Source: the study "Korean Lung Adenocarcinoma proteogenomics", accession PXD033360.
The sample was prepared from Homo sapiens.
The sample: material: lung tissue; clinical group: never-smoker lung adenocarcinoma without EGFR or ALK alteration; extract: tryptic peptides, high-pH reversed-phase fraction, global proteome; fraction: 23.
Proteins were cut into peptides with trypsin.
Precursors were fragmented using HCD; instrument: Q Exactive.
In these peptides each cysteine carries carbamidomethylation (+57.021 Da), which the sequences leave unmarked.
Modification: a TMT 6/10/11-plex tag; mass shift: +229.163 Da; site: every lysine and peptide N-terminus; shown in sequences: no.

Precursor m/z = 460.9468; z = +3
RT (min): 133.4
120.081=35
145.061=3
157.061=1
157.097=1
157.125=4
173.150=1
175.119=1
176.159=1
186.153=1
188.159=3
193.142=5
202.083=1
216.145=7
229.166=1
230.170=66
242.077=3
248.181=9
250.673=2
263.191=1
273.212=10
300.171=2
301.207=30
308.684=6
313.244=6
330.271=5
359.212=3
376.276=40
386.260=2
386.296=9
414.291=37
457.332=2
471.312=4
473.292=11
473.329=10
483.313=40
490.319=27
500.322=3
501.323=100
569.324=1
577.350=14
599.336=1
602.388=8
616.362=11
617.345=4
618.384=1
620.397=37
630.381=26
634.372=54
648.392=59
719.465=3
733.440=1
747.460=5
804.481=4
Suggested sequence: AISFVGSNK
Estimated confidence: 99%
Theoretical neutral mass: 1379.8178 Da
Precursor mass error: +0.5 ppm
Matched intensity: 89%
Bonds covered: 8 of 8
From protein: Methylmalonate-semialdehyde/malonate-semialdehyde dehydrogenase [acylating], mitochondrial (ALDH6A1, Q02252)
Species: Homo sapiens
Observed mass: 1379.819 Da
Order not shown by the fragments: none
Assigned peaks: immonium F 120.081; int. GS 145.061; int. VG 157.097; int. SN 202.083; whole tag 230.170; a1+ 273.212; b1+ 301.207; y4-H2O++ 308.684; y1+ 376.276; a2+ 386.296; b2+ 414.291; y2-NH3+ 473.292; a3+ 473.329; b3-H2O+ 483.313; y2+ 490.319; b3+ 501.323; y3+ 577.350; y4-H2O+ 616.362; y4-NH3+ 617.345; a4+ 620.397; b4-H2O+ 630.381; y4+ 634.372; b4+ 648.392; a5+ 719.465; y5+ 733.440; b5+ 747.460; b6+ 804.481